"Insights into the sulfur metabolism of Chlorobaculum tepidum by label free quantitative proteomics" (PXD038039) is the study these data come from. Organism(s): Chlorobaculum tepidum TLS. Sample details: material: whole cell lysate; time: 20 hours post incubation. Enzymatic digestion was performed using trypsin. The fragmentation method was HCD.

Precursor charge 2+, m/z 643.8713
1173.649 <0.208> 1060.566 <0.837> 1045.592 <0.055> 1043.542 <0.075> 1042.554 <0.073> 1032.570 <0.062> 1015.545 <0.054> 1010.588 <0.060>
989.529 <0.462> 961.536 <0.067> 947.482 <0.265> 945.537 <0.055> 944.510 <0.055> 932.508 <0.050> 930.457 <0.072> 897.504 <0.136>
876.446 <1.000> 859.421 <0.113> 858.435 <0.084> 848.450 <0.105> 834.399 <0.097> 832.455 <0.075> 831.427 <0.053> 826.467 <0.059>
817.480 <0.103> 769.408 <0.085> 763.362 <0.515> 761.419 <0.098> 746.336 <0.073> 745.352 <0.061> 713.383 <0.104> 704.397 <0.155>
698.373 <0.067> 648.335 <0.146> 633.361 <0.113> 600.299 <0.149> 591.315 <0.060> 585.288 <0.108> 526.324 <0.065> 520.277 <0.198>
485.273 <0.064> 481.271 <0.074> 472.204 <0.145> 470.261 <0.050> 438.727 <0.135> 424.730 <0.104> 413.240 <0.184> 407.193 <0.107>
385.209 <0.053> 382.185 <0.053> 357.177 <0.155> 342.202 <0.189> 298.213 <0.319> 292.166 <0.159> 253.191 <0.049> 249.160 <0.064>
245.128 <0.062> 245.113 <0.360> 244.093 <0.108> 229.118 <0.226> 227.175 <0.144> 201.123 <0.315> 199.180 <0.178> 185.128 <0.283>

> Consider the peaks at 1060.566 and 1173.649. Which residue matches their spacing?
Subtraction gives 113.083, which matches the residue mass of leucine or isoleucine (L/I) (113.084).

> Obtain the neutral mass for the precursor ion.
That works out to 1285.728 Da: (m/z − 1.00728) × 2.

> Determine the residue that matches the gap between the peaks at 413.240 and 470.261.
Peak-to-peak difference 57.021; matches glycine (G), residue mass 57.021.

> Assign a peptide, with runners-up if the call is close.
LIN[Deamidated]AGAISNTIAK [near certain, 98%]

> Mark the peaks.
199.180 = a(2), 201.123 = y(2)-NH3, 227.175 = b(2), 244.093 = internal N[Deamidated]AG, 342.202 = b(3), 357.177 = internal IN[Deamidated]AG, 413.240 = b(4), 470.261 = b(5), 633.361 = y(6), 817.480 = y(8), 945.537 = y(10), 1042.554 = y(11)-H2O, 1043.542 = y(11)-NH3, 1060.566 = y(11), 1173.649 = y(12)

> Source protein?
Aspartyl/glutamyl-tRNA(Asn/Gln) amidotransferase subunit B (gatB, Q8KAE8), residues 376 to 388.